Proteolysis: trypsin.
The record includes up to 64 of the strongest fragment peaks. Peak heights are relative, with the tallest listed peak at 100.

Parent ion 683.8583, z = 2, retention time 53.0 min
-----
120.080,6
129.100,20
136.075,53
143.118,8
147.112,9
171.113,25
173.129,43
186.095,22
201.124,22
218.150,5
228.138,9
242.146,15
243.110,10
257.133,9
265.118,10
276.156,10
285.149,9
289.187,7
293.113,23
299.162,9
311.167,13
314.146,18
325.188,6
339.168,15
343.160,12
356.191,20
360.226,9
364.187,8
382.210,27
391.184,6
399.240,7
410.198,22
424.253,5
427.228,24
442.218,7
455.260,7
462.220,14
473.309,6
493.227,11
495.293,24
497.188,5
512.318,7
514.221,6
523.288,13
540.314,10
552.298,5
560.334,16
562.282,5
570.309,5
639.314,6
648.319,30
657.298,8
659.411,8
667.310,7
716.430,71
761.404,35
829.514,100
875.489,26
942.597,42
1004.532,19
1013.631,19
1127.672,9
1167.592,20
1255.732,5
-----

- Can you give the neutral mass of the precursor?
  1365.702 Da; that is (m/z − 1.00728) times 2.

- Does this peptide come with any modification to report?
  None.

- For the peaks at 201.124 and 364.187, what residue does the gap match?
  Subtraction gives 163.063, which matches the residue mass of tyrosine (Y) (163.063).

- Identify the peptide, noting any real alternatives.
    SLYEILSVADEK | almost certain

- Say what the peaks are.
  {"imm(Y)": 136.075, "y1": 147.112, "a2": 173.129, "b2": 201.124, "y2": 276.156, "b3": 364.187, "y3": 391.184, "y4": 462.220, "b4": 493.227, "y6": 648.319, "y7": 761.404}

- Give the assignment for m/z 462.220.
  The signal at m/z 462.220 is annotated y4: the last 4 residues (ADEK), charge 1+.

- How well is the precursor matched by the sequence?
  Calculation gives m/z 683.8587, hence an error of -0.5 ppm.

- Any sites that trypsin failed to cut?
  None were missed.